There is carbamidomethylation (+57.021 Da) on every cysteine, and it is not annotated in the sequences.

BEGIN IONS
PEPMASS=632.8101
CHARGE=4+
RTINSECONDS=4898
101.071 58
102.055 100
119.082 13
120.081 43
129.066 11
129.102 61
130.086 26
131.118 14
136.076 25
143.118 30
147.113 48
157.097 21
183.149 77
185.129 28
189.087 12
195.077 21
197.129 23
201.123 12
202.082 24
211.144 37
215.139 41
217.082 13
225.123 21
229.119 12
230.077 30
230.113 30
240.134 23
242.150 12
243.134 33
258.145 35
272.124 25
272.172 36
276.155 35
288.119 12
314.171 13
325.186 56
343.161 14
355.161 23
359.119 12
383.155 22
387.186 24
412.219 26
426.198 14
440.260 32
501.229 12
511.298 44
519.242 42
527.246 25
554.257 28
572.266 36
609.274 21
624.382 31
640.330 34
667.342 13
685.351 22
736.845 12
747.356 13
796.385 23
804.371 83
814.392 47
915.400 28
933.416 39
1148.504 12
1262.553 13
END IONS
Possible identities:
1. TQDGVALEIQPLNSQEGIDNEEK selected as M+1 (90%)
Chemical formula: C105H171N29O43 | Share of listed intensity explained: 53% | Bonds covered: 14 of 22 | Taxon: Homo sapiens | Residues the ladder does not order: T1-Q2, D3-V5, I9-Q10, P11-L12, S14-Q15, I18-D19, N20-E21
Matched peaks:
imm. Q: 101.071
imm. E: 102.055
y1-H2O: 129.102
y1-NH3: 130.086
y1: 147.113
b2: 230.113
y2-H2O: 258.145
DGV internal: 272.124
y2: 276.155
ALE internal: 314.171
PLN internal: 325.186
IDN internal: 343.161
DNE internal: 359.119
y3-H2O: 387.186
PLNS internal: 412.219
b5: 501.229
y4: 519.242
b6-H2O: 554.257
b6: 572.266
b7-H2O: 667.342
b7: 685.351
y13^2+: 736.845
y6: 747.356
b8-H2O: 796.385
y7: 804.371
b8: 814.392
y8-H2O: 915.400
y8: 933.416
y10: 1148.504
y11: 1262.553

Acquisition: Derived from Homo sapiens. The study maps site-specific nuclear protein phosphorylation in resting T lymphocytes and in T lymphocytes stimulated with IL-2 for five minutes. SILAC labelling mixes both states in every run, and phosphopeptides were enriched with TiO2. The experiment was done in three biological replicates, each fractionated into several runs. The sample: material: T lymphocyte nuclei; extract: TiO2 phosphopeptide enrichment; silac mix: resting vs IL-2 stimulated 5 min. The peptides come from proteins digested with trypsin. How were the ions fragmented? By HCD.